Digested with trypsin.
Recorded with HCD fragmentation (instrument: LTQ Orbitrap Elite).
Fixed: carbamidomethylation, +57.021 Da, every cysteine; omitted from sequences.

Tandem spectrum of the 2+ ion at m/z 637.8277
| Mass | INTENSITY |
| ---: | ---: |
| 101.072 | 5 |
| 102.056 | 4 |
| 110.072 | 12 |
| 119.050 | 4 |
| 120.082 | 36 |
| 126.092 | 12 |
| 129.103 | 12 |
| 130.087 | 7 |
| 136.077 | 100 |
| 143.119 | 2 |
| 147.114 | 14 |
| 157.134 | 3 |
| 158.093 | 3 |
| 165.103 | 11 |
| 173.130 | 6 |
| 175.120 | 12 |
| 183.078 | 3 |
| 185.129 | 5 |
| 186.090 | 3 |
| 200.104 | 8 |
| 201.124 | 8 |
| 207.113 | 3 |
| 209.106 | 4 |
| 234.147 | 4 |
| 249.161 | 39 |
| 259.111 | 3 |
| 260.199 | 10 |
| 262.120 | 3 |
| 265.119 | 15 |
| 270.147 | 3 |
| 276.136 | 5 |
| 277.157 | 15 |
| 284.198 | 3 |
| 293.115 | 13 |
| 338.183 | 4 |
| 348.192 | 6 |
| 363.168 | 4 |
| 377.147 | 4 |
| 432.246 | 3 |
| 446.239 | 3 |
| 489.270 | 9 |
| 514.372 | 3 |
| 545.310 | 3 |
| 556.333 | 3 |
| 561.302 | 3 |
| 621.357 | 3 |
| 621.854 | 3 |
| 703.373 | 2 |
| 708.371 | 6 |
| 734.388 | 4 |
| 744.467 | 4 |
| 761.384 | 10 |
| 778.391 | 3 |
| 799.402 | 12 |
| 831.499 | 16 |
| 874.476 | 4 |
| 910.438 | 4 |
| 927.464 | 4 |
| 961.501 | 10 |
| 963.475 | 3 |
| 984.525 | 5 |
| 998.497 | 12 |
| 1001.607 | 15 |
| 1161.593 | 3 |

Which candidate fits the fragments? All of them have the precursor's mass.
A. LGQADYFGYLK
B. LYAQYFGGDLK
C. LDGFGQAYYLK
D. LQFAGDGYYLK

Selected: B, LYAQYFGGDLK. Match counts for b and y ions: 2 for A, 9 for B, 2 for C and 2 for D.

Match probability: 99%
What each peak is:
101.07: immonium Q
120.08: immonium F
129.10: y(1)-H2O
130.09: y(1)-NH3
136.08: immonium Y
147.11: y(1)
200.10: AQ internal
249.16: a(2)
260.20: y(2)
262.12: FGG internal
277.16: b(2)
348.19: b(3)
363.17: YAQ internal
377.15: FGGD internal
432.25: y(4)
489.27: y(5)
799.40: y(7)
910.44: y(8)-NH3
927.46: y(8)
998.50: y(9)